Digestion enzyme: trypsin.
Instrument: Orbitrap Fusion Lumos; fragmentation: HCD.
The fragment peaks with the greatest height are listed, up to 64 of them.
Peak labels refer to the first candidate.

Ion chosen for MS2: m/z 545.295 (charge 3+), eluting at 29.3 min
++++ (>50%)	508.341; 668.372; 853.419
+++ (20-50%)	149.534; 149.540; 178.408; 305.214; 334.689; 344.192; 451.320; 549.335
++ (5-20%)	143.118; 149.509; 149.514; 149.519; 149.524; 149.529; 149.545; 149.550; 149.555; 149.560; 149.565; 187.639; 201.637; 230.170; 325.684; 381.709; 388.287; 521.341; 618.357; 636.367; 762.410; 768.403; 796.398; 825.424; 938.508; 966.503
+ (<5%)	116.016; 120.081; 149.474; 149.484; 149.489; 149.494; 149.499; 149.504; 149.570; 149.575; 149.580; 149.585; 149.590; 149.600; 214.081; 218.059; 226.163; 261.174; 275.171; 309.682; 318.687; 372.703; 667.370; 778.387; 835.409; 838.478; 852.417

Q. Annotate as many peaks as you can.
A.
y1 451.320
y1^2 226.163
y2 508.341
y3 668.372
y3^2 334.689
y5 838.478
b2 549.335
b3 636.367
b4 796.398
b5 853.419
b6 966.503
b3-H2O 618.357
b4-H2O 778.387
b5-H2O 835.409
a2 521.341
a4 768.403
a5 825.424
a6 938.508
C(+57.02)G internal 218.059
imm. F 120.081
cleaved tag 305.214

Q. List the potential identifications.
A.
1) (+304.21)-PFSC(+57.02)GIC(+57.02)GK(+304.21) - almost certain, 99%

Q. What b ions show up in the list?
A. b2, b3, b4, b5 and b6.

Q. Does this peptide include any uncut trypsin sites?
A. It has none.

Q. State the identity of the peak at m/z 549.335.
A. The ion at m/z 549.335 is b2, corresponding to the first 2 residues (PF), charge 1+.